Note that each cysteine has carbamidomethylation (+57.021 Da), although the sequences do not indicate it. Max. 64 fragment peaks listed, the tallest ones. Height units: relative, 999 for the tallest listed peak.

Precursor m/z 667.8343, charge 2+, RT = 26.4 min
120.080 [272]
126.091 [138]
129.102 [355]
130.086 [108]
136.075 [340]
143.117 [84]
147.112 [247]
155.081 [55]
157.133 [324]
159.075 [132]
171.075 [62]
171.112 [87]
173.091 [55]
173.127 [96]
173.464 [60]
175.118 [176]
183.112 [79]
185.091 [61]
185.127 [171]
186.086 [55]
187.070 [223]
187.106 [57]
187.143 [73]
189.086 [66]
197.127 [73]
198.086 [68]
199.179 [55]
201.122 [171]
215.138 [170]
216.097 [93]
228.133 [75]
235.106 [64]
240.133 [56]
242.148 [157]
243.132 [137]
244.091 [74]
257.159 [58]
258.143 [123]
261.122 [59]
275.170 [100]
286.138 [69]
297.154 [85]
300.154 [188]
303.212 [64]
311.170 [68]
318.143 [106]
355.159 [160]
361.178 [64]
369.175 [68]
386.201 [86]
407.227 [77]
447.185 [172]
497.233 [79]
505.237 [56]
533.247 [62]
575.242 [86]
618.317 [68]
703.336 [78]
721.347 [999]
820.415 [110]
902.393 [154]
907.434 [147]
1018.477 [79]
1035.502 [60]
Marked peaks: y1+ at 147.112, y2+ at 275.170, y6+ at 721.347, y6++ at 361.178, y7+ at 820.415, y9+ at 1035.502, b2+ at 187.070, b3+ at 300.154, y1-H2O+ at 129.102, y1-NH3+ at 130.086, y2-H2O+ at 257.159, y2-NH3+ at 258.143, y3-H2O+ at 386.201, y6-H2O+ at 703.336, y9-NH3+ at 1018.477, b5-H2O+ at 497.233, a2+ at 159.075, PGY internal at 318.143, PGYE internal at 447.185, PGYEQ internal at 575.242, imm. Y at 136.075
Proposed sequence: DAIQSVPGYEQK, very strong
Mods: none
Error: +2.0 ppm
Explained intensity: 47%
Cleavages seen: 6 of 11
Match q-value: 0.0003
Order not shown by the fragments: D1-A2, Q4-S5, P7-E10

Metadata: Sample details: organism: mouse gut microbiome with Escherichia coli spike-in; material: feces peptides spiked with E. coli peptides; treatment: 13C-labeled E. coli peptide spike-in; dose: 50 atom% 13C. The peptides result from digestion with trypsin. Fragmentation: HCD; instrument: Orbitrap Fusion.